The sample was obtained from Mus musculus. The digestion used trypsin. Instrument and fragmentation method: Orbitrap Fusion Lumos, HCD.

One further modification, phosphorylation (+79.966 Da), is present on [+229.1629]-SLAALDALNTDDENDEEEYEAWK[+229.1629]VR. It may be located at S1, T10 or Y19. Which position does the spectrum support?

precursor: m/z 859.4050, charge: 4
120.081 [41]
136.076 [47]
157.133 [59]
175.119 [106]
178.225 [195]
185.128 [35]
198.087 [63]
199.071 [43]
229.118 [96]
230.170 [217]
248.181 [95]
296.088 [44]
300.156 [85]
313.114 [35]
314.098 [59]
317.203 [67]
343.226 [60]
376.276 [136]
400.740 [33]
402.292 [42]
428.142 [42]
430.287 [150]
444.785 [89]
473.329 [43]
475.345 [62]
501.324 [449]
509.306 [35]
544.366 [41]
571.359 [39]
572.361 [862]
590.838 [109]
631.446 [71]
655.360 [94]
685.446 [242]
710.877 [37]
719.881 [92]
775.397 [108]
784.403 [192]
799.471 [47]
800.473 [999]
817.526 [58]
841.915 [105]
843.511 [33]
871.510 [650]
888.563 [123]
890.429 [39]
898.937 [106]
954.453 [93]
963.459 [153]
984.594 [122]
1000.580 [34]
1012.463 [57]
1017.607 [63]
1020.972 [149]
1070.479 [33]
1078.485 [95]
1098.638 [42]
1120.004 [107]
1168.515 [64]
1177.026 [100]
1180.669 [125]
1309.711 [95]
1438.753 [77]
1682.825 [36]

The answer is T10, corresponding to [+229.1629]-SLAALDALNT[+79.9663]DDENDEEEYEAWK[+229.1629]VR. Putting the modification on T10 matches b4 at 572.361, b6 at 800.473 and b7 at 871.510; putting it on S1 does not. T10 fits y10++ at 784.403, y13++ at 963.459 and y14++ at 1020.972; the alternative, Y19, fails to.

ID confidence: 99%
Fragment annotation: 136.076 (immonium Y), 157.133 (int LA-CO), 175.119 (y1), 185.128 (int LA), 229.118 (int LD), 230.170 (whole tag), 300.156 (int ALD), 317.203 (b1), 402.292 (a2), 430.287 (b2), 444.785 (y5++), 473.329 (a3), 501.324 (b3), 509.306 (y6++), 544.366 (a4), 572.361 (b4), 590.838 (y7++), 631.446 (y3), 655.360 (y8++), 685.446 (b5), 710.877 (y9-H2O++), 719.881 (y9++), 775.397 (y10-H2O++), 784.403 (y10++), 800.473 (b6), 817.526 (y4), 841.915 (y11++), 843.511 (a7), 871.510 (b7), 888.563 (y5), 890.429 (y12-NH3++), 898.937 (y12++), 954.453 (y13-H2O++), 963.459 (y13++), 984.594 (b8), 1000.580 (y6-NH3), 1012.463 (y14-NH3++), 1017.607 (y6), 1020.972 (y14++), 1078.485 (y15++), 1098.638 (b9), 1120.004 (y16-H3PO4++), 1177.026 (y17-H3PO4++), 1180.669 (y7), 1309.711 (y8), 1438.753 (y9), 1682.825 (y11)